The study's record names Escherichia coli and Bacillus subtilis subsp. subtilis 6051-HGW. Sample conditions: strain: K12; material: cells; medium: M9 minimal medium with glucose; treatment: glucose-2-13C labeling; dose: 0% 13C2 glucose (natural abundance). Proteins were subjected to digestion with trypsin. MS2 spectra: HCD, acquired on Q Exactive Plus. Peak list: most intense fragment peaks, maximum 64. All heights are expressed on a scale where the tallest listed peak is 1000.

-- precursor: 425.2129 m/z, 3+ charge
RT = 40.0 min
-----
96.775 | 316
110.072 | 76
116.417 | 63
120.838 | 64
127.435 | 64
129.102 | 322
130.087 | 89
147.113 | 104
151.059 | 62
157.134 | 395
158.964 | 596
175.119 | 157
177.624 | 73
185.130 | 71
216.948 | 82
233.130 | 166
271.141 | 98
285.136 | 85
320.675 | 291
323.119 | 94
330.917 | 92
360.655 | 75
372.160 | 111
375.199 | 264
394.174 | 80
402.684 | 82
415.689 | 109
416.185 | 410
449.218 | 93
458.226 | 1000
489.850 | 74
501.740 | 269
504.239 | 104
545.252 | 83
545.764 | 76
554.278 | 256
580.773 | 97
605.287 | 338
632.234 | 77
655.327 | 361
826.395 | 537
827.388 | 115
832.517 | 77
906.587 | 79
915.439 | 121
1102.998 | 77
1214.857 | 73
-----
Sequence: IASSPYTHNQR
Match confidence: 99%
Alternatives: -
PTMs: none | Chemical formula: C54H84N18O18 | Calculated monoisotopic mass: 1272.6211 Da | Error: -3.3 ppm | Share of listed intensity explained: 35% | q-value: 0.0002 | Observed mass: 1272.617 Da | Residues whose order the peaks leave open: P5-Y6, H8-Q10
Interpreted peaks:
110.072 Imm-H
157.134 a2
175.119 y1
185.130 b2
449.218 y7-H2O²⁺
458.226 y7²⁺
501.740 y8²⁺
545.252 y9²⁺
554.278 y4
580.773 y10²⁺
655.327 y5
915.439 y7